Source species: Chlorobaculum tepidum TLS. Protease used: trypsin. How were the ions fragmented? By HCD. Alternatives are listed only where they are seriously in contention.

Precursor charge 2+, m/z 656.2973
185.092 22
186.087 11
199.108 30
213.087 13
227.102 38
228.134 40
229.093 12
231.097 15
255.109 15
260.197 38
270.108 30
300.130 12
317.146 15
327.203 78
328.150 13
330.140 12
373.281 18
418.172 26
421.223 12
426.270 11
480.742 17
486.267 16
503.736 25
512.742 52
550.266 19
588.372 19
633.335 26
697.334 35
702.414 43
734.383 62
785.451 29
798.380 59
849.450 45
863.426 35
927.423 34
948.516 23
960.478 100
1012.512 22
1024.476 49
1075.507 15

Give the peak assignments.
421.223 y_3 | 550.266 y_4 | 697.334 y_5 | 798.380 y_6 | 927.423 y_7 | 1024.476 y_8 | 512.742 y_8++ | 486.267 y_4-CH4SO | 633.335 y_5-CH4SO | 734.383 y_6-CH4SO | 863.426 y_7-CH4SO | 960.478 y_8-CH4SO | 480.742 y_8-CH4SO++ | 503.736 y_8-H2O++ | 1075.507 y_9-CH4SO | 270.108 b_3-H2O | 328.150 PET internal

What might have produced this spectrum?
1. ATDPETFEVM(ox)R | 99%
Probable second peptide in the scan: AGGNYM(ox)NSQLIK [z=2] - 186.087 b_3 | 260.197 y_2 | 300.130 b_4 | 373.281 y_3 | 588.372 y_5 | 702.414 y_6 | 849.450 y_7 | 1012.512 y_8